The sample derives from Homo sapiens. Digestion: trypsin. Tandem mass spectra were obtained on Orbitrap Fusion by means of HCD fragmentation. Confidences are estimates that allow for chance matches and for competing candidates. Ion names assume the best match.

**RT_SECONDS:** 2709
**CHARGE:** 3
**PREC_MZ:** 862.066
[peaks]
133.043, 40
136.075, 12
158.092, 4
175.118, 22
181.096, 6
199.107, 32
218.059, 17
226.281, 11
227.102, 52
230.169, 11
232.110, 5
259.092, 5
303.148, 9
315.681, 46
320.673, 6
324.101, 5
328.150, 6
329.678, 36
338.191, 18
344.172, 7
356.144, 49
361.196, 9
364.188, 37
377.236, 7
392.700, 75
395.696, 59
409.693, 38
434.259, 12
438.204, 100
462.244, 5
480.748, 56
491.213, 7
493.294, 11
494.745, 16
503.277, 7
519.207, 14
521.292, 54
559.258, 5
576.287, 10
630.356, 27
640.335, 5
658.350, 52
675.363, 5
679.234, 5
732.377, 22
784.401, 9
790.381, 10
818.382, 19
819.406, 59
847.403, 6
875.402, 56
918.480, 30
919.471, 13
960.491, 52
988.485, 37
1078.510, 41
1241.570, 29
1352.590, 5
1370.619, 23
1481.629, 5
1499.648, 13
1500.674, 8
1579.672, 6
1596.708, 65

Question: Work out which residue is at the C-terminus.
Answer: R, that is, arginine.

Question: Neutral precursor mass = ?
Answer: Using (m/z − 1.00728) × 3, the mass is 2583.176 Da.

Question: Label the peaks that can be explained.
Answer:
438.204 → b6++
1596.708 → y13
819.406 → y7
875.402 → b6
521.292 → b3
227.102 → internal PE
658.350 → b4
960.491 → a7
356.144 → internal PEE
1078.510 → y9
133.043 → immonium C(cam)
409.693 → b5++
988.485 → b7
329.678 → b4++
199.107 → internal PE-CO
918.480 → y8
1241.570 → y10
630.356 → a4
1370.619 → y11
175.118 → y1
732.377 → y6
818.382 → b5
218.059 → internal C(+57.02)G
494.745 → b7++
519.207 → internal PEEY
1499.648 → y12
434.259 → b2
136.075 → immonium Y
230.169 → whole tag
493.294 → a3
790.381 → a5
576.287 → y4
361.196 → y2
344.172 → y2-NH3
377.236 → b1
503.277 → b3-H2O
1579.672 → y13-NH3
847.403 → a6
320.673 → b4-H2O++
259.092 → internal EE
462.244 → y3
640.335 → b4-H2O
1352.590 → y11-H2O
559.258 → y4-NH3
324.101 → internal YC(+57.02)
679.234 → internal PEEYC(+57.02)
158.092 → y1-NH3

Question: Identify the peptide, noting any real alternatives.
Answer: (+229.16)-FGSHC(+57.02)GIPEEYC(+57.02)VSGVNTWR
Match probability: 0.99

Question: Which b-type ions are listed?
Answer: b1, b2, b3, b4, b5, b6 and b7.

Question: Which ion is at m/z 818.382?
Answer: It is b5 at m/z 818.382: the first 5 residues (FGSHC), charge 1+.

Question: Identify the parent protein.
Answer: Myoferlin (MYOF, Q9NZM1), residues 1649 to 1668.